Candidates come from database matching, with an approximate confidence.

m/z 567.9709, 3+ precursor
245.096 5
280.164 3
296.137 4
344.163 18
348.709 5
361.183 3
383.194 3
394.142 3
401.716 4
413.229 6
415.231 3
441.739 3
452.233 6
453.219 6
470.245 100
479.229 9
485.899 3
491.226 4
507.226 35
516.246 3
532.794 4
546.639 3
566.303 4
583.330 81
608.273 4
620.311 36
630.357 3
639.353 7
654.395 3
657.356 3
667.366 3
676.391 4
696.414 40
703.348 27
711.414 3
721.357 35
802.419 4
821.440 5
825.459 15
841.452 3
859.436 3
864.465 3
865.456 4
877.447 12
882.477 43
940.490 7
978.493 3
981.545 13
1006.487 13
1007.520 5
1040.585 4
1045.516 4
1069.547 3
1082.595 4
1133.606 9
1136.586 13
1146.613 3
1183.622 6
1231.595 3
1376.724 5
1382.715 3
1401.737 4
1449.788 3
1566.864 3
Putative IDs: {"PM[+15.9949]VYITVGELIGTHR": "99%"}
Monoisotopic mass: 1700.8920 Da; Share of listed intensity explained: 80%; Bond coverage: 11 of 14; Protein's organism: Mus musculus; Measured neutral mass: 1700.891 Da; Order taken from the database: P1-M2, T13-R15
Peak assignments: 245.096 -> b2; 280.164 -> b3-CH4SO; 296.137 -> GTH internal; 344.163 -> b3; 348.709 -> y6^2+; 413.229 -> y3; 441.739 -> y8^2+; 452.233 -> y4-H2O; 453.219 -> y4-NH3; 470.245 -> y4; 479.229 -> a4; 507.226 -> b4; 532.794 -> y10-H2O^2+; 546.639 -> precursor-CH4SO^3+; 566.303 -> y5-NH3; 583.330 -> y5; 620.311 -> b5; 657.356 -> b6-CH4SO; 696.414 -> y6; 703.348 -> b6-H2O; 721.357 -> b6; 802.419 -> b7-H2O; 825.459 -> y7; 859.436 -> b8-H2O; 864.465 -> y8-H2O; 865.456 -> y8-NH3; 877.447 -> b8; 882.477 -> y8; 978.493 -> a9; 981.545 -> y9; 1006.487 -> b9; 1082.595 -> y10

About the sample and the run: The sample under study is from Mus musculus. Sample conditions: treatment: proximity-dependent biotinylation of Lima1 interactors; extract: anti-biotin antibody enrichment of biotinylated peptides. The proteins underwent trypsin digestion. Data acquired on timsTOF Pro. The peak lists were processed by MaxQuant, which moves fragments of known charge to their 1+ m/z.